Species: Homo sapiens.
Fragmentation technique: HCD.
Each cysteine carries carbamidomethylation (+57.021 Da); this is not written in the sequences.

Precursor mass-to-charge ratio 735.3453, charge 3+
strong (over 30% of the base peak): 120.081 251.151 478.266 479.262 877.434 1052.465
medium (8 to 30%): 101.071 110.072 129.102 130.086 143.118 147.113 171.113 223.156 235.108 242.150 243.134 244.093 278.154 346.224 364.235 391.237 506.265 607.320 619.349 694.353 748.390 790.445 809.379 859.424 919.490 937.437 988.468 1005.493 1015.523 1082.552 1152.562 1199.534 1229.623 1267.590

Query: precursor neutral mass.
Multiplying (m/z − 1.00728) by 3 gives a neutral mass of 2203.014 Da.

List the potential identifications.
1. HLLDQSDQDFQEELDLMK - 99%

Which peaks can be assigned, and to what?
imm Q 101.071
imm H 110.072
imm F 120.081
y1-H2O 129.102
y1-NH3 130.086
y1 147.113
a2 223.156
internal-EL 243.134
internal-DQ 244.093
b2 251.151
y2 278.154
b3-H2O 346.224
b3 364.235
y3 391.237
b4 479.262
y4 506.265
b5 607.320
y5 619.349
b6 694.353
y6 748.390
b7 809.379
y7-H2O 859.424
y7 877.434
b8 937.437
y8-NH3 988.468
y8 1005.493
b9 1052.465
y9 1152.562
b10 1199.534
y10 1267.590